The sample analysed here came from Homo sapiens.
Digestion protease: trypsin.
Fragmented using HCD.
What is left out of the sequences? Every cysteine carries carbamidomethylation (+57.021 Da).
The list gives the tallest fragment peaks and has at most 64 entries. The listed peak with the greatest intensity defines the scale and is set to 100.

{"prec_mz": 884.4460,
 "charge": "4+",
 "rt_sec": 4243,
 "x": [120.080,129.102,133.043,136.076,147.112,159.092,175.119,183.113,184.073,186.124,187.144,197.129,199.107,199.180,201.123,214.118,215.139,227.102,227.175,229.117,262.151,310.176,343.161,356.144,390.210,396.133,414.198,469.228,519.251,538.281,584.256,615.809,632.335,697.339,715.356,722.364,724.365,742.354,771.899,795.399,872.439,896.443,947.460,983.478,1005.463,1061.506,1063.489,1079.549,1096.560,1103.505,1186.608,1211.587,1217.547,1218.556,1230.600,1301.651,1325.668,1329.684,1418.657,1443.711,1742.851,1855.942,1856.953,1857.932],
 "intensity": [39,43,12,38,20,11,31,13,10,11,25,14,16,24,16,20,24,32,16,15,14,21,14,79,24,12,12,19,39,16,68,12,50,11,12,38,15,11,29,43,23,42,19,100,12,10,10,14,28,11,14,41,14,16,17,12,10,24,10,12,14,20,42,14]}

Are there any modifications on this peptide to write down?
No modifications to list.

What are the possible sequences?
ILNDVQDRFEVNVAELPEEIDISTYIEQSR - near certain, 99%

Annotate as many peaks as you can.
| m/z | ion |
|---|---|
| 120.080 | imm F |
| 136.076 | imm Y |
| 175.119 | y1 |
| 183.113 | int. IS-H2O |
| 186.124 | int. VN-CO |
| 199.107 | int. PE-CO |
| 199.180 | a2 |
| 201.123 | int. IS |
| 214.118 | int. VN |
| 227.102 | int. PE |
| 227.175 | b2 |
| 229.117 | int. EV |
| 262.151 | y2 |
| 343.161 | int. LND |
| 356.144 | int. PEE |
| 390.210 | y3 |
| 414.198 | int. NVAE |
| 469.228 | int. ELPE |
| 519.251 | y4 |
| 538.281 | b5-NH3 |
| 584.256 | int. PEEID |
| 615.809 | b10++ |
| 632.335 | y5 |
| 697.339 | int. PEEIDI |
| 722.364 | b12++ |
| 771.899 | b13++ |
| 795.399 | y6 |
| 896.443 | y7 |
| 983.478 | y8 |
| 1096.560 | y9 |
| 1211.587 | y10 |
| 1230.600 | b10 |
| 1329.684 | b11 |
| 1443.711 | b12 |
| 1855.942 | b16 |
| 1856.953 | b16 isotope |

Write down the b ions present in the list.
b2, b10, b11, b12, b13 and b16.

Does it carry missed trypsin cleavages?
Uncut after R8; total 1.

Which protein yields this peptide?
ATP-dependent RNA helicase DDX39A (DDX39A, O00148), residues 398 to 427.